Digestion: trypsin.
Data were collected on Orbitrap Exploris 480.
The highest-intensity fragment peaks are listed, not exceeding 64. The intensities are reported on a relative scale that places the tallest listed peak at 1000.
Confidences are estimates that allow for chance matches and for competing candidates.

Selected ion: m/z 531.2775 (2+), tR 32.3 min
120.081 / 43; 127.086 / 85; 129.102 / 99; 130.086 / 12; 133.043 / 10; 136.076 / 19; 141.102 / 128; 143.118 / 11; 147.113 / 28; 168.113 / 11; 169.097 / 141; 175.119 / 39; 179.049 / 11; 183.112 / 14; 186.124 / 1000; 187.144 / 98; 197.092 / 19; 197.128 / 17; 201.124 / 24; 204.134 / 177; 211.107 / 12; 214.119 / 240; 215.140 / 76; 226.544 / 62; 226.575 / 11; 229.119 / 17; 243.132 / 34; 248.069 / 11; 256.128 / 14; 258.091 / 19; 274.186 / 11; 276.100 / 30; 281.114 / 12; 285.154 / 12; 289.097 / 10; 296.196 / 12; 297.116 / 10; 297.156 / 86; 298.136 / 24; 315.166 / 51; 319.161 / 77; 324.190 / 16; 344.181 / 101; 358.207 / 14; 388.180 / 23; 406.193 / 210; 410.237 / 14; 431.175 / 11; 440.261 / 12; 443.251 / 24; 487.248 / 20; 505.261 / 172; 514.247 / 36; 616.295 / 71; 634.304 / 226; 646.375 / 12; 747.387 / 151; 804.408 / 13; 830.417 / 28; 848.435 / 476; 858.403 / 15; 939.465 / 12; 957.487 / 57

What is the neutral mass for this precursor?
Using (m/z − 1.00728) × 2, the mass is 1060.540 Da.

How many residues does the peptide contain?
Length: 10 residues.

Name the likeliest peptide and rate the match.
NVTIEVSDGK (99%)

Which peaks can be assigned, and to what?
a2: 186.124
y8: 848.435
b2: 214.119
y6: 634.304
y4: 406.193
y2: 204.134
y5: 505.261
y7: 747.387
internal-TIE: 344.181
y1-H2O: 129.102
internal-TI-CO: 187.144
b3-H2O: 297.156
y3: 319.161
internal-TI: 215.140
y6-H2O: 616.295
b3: 315.166
internal-IE: 243.132
y8-H2O: 830.417
y1: 147.113
internal-VTIE: 443.251
internal-VT: 201.124
y4-H2O: 388.180
y5-H2O: 487.248
b2-NH3: 197.092
internal-EV: 229.119
internal-TI-H2O: 197.128
internal-VT-H2O: 183.112
b4-H2O: 410.237
y1-NH3: 130.086
internal-EV-H2O: 211.107
internal-EVSD: 431.175

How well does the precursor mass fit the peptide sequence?
Expected m/z 531.2773; deviation +0.4 ppm.

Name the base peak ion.
Ion: a2. m/z: 186.124. Corresponds to the first 2 residues (NV), charge 1+, minus CO.

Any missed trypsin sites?
No, none.

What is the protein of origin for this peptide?
Uncharacterized protein (Ferpe_1343, H9UD27), residues 280 to 289.